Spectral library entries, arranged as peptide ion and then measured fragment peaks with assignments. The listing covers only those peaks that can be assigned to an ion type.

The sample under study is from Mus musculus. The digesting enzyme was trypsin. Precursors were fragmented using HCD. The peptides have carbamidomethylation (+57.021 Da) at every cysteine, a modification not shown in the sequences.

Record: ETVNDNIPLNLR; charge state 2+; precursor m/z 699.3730
102.055=6 <a1>; 173.129=6 <TV-CO internal>
175.119=12 <y1>; 200.140=3 <NI-CO internal>
201.123=4 <TV internal>; 203.103=8 <a2>
211.144=3 <IP internal>; 213.087=19 <b2-H2O>
214.119=4 <VN internal>; 228.135=4 <NI internal>
230.077=5 <ND internal>; 231.098=10 <b2>
288.204=4 <y2>; 312.156=7 <b3-H2O>
329.146=3 <VND internal>; 344.121=5 <NDN internal>
402.246=4 <y3>; 515.331=4 <y4>
541.225=4 <b5-H2O>; 595.356=6 <y5-NH3>
612.383=100 <y5>; 725.468=12 <y6>
768.353=3 <b7-H2O>; 839.511=18 <y7>
954.538=16 <y8>; 1051.556=5 <y9-NH3>
1068.581=31 <y9>; 1167.649=8 <y10>
Match confidence: 99%

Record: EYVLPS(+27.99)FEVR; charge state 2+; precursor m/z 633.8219
102.055=4 <a1>; 120.081=5 <immonium F>
136.076=14 <immonium Y>; 158.092=1 <y1-NH3>
175.119=10 <y1>; 185.165=4 <VL-CO internal>
213.087=1 <PS(+27.99) internal>; 213.159=2 <VL internal>
235.144=2 <YV-CO internal>; 257.160=2 <y2-NH3>
263.139=2 <YV internal>; 265.118=51 <a2>
274.187=15 <y2>; 275.102=12 <b2-H2O>
293.113=61 <b2>; 374.171=12 <b3-H2O>
381.692=21 <y6 2+>; 392.181=17 <b3>
403.229=1 <y3>; 438.233=2 <y7 2+>
489.197=4 <PS(+27.99)FE internal>; 550.298=4 <y4>
588.266=1 <PS(+27.99)FEV internal>; 647.315=2 <y5-H2O>
665.325=8 <y5>; 745.350=4 <y6-NH3>
762.377=100 <y6>; 858.433=1 <y7-NH3>
875.461=38 <y7>; 974.529=24 <y8>
Match confidence: 90%

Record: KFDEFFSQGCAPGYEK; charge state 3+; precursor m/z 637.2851
101.071=22 <immonium Q>; 102.055=5 <immonium E>
120.081=100 <immonium F>; 129.102=27 <y1-H2O>
130.086=7 <y1-NH3>; 133.043=11 <immonium C(cam)>
136.076=38 <immonium Y>; 147.113=15 <y1>
155.082=6 <PG internal>; 198.087=7 <SQ-H2O internal>
216.098=11 <SQ internal>; 218.060=5 <GC internal>
258.145=7 <y2-H2O>; 265.119=13 <YE-CO internal>
273.120=4 <SQG internal>; 276.156=7 <y2>
293.114=10 <YE internal>; 297.151=14 <y5 2+>
318.145=8 <PGY internal>; 391.198=5 <b3>
392.146=10 <FDE internal>; 439.219=6 <y3>
447.188=16 <PGYE internal>; 496.243=10 <y4>
520.240=7 <b4>; 539.214=5 <FDEF internal>
575.284=7 <y5-H2O>; 593.294=86 <y5>
639.314=7 <a5>; 649.298=6 <b5-H2O>
664.331=29 <y6>; 667.309=39 <b5>
786.383=7 <a6>; 814.378=23 <b6>
824.361=12 <y7>; 881.383=39 <y8>
901.410=8 <b7>; 992.415=8 <y9-NH3>
1086.488=4 <b9>; 1096.472=4 <y10>
Match confidence: 99%

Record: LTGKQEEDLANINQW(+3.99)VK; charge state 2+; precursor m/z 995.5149
129.102=97 <y1-H2O>; 130.086=9 <y1-NH3>
147.113=23 <y1>; 186.124=100 <GK internal>
187.144=15 <a2>; 215.139=12 <b2>
246.181=16 <y2>; 287.171=25 <TGK internal>
400.255=18 <b4>; 433.183=11 <NQW(+3.99) internal>
436.255=22 <y3>; 510.304=18 <b5-H2O>
528.314=36 <b5>; 547.286=10 <y4-NH3>
564.314=20 <y4>; 657.357=20 <b6>
661.331=11 <y5-NH3>; 678.357=61 <y5>
786.401=15 <b7>; 791.441=23 <y6>
859.939=10 <y14 2+>; 888.452=25 <y15 2+>
901.426=21 <b8>; 905.485=44 <y7>
938.974=13 <y16 2+>; 976.521=52 <y8>
986.514=14 <p-H2O 2+>; 987.008=26 <p-NH3 2+>
1014.511=12 <b9>; 1085.547=16 <b10>
1089.605=37 <y9>; 1199.591=12 <b11>
1204.632=36 <y10>; 1312.675=10 <b12>
1333.675=30 <y11>; 1462.718=43 <y12>
1573.755=26 <y13-NH3>; 1590.776=25 <y13>
1591.780=27 <y13 M+1>
Match confidence: 90%